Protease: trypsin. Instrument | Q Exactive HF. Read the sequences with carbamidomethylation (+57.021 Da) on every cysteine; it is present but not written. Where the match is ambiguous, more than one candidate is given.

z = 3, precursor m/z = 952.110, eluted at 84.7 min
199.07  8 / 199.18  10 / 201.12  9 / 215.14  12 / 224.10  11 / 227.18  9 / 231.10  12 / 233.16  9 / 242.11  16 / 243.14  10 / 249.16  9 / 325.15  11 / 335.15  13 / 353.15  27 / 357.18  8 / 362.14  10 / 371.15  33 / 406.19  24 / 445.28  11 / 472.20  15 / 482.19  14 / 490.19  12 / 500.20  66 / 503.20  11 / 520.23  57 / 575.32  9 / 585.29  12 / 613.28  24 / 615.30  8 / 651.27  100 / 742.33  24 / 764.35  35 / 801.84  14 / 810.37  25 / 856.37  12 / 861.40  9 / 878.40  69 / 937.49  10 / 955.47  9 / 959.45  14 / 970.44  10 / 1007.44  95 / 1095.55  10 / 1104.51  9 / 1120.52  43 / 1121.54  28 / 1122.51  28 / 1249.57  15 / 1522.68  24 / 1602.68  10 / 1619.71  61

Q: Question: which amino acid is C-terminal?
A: Arginine, i.e. R.

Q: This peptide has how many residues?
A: Peptide length = 25 residues.

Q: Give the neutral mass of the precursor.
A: 2853.308 Da; that is (m/z − 1.00728) times 3.

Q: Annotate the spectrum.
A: 335.15 (y2 +CR), 406.19 (y3 +A), 520.23 (y4 +N), 651.27 (y5 +M), 764.35 (y6 +L), 878.40 (y7 +N), 1007.44 (y8 +E), 1120.52 (y9 +I), 1249.57 (y10 +E), 1522.68 (y13 +GSE), 1619.71 (y14 +P), 810.37 (y14(2+)), 227.18 (b2 +LL), 959.45 (b9), 1122.51 (b10 +Y), 503.20 (y4-NH3), 1602.68 (y14-NH3), 801.84 (y14-NH3(2+)), 1104.51 (b10-H2O), 199.18 (a2), 215.14 (internal LT), 224.10 (internal PGS-H2O), 231.10 (internal TE), 242.11 (internal PGS), 243.14 (internal EI), 357.18 (internal IEN), 362.14 (internal TEM), 371.15 (internal PGSE), 500.20 (internal PGSEE), 613.28 (internal PGSEEI)

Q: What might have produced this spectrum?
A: LLTEMQGADYIPGSEEIENLMNACR
ID confidence: 99%